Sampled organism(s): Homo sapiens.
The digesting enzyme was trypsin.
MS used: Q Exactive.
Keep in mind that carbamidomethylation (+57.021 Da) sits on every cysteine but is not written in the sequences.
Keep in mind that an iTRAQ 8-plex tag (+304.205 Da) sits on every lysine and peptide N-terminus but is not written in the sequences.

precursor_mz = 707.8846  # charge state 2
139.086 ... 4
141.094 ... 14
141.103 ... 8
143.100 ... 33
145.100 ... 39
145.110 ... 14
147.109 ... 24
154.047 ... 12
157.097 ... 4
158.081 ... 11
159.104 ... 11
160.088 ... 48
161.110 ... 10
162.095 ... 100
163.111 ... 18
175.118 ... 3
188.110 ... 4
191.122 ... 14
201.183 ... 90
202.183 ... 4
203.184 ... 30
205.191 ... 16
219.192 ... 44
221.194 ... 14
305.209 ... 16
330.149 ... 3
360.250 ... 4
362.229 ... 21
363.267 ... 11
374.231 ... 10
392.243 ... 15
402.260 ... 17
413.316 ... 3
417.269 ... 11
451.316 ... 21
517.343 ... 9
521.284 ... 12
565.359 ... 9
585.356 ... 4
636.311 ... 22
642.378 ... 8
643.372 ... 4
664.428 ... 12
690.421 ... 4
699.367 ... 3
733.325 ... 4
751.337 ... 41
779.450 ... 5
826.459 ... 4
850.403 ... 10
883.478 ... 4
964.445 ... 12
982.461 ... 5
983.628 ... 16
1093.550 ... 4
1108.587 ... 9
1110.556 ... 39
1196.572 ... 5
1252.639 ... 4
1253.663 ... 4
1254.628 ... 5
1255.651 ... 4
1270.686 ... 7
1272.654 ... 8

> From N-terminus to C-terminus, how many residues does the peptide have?
The peptide is 7 residues long.

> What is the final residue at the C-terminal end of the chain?
Lysine, symbol K.

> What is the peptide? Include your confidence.
1. SQ(deam)DDVNK	0.99

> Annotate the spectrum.
451.32  y1
565.36  y2
664.43  y3
779.45  y4
392.24  b1
521.28  b2
636.31  b3
751.34  b4
850.40  b5
964.45  b6
733.33  b4-H2O
699.37  precursor-NH3++
305.21  intact tag

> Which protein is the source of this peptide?
Collagen alpha-1(XIV) chain (COL14A1, Q05707), residues 1146 to 1152.

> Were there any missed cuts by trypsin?
No missed cleavages.

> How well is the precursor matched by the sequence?
The computed m/z is 707.8853; the error is therefore -1.0 ppm.

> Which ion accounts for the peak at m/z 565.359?
The peak at m/z 565.359 is y2: the last 2 residues (NK), charge 1+.